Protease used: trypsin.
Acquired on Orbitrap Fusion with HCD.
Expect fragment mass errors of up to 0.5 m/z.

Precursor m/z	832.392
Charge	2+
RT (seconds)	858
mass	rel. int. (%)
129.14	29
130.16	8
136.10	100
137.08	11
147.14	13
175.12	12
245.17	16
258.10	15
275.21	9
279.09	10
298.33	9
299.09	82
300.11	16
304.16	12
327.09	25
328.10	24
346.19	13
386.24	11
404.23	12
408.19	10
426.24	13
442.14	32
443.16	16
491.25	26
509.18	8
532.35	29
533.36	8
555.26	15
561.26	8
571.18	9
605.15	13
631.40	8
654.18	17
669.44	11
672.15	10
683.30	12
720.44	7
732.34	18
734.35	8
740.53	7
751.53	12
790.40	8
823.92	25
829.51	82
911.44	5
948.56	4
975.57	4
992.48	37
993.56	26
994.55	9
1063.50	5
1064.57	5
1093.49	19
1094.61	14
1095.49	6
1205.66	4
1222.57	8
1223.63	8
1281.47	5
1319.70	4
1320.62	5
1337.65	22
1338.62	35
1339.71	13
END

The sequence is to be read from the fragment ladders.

Precursor record: m/z 832.392 | charge 2+ | neutral mass 1662.769 Da.

y ladder (C-terminus first), start = water + proton (19.018):
y1 147.14: +128.12 = K/Q
y2 275.21: +128.07 = K/Q
y3 404.23: +129.02 = E
y4 532.35: +128.12 = K/Q
y5 631.40: +99.05 = V
y6 732.34: +100.94 = T
y7 829.51: +97.17 = P
y8 992.48: +162.97 = Y
y9 1093.49: +101.01 = T
y10 1222.57: +129.08 = E
y11 1337.65: +115.08 = D
Delta mass, final y ion to intact peptide (MH+): 326.13 = a mass that would fit Y + Y

b ladder as read from the N-terminus, with a proton (1.007) as the base:
b2 327.09: +326.08 = a mass that would fit Y + Y
b3 442.14: +115.05 = D
b4 571.18: +129.04 = E
b5 672.15: +100.97 = T

These singly charged ions give only part of the sequence: [gap 326.08]DETYPTV(K/Q)E(K/Q)(K/Q).

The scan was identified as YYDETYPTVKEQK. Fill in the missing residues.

326.08 = YY (calculated 326.127)
Total: 1662.778 Da calculated, 1662.769 Da from the precursor.

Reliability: near certain
Fragment ions: y1 at 147.14 | y2-NH3 at 258.10 | y2 at 275.21 | a2 at 299.09 | b2 at 327.09 | y3-H2O at 386.24 | y3 at 404.23 | b3 at 442.14 | y4 at 532.35 | y4 iso1 at 533.36 | b4 at 571.18 | y5 at 631.40 | b5-H2O at 654.18 | y11²⁺ at 669.44 | b5 at 672.15 | y6 at 732.34 | y7 at 829.51 | y8-NH3 at 975.57 | y8 at 992.48 | y8 iso1 at 993.56 | y9 at 1093.49 | y9 iso1 at 1094.61 | y10-NH3 at 1205.66 | y10 at 1222.57 | y11-H2O at 1319.70 | y11-NH3 at 1320.62 | y11 at 1337.65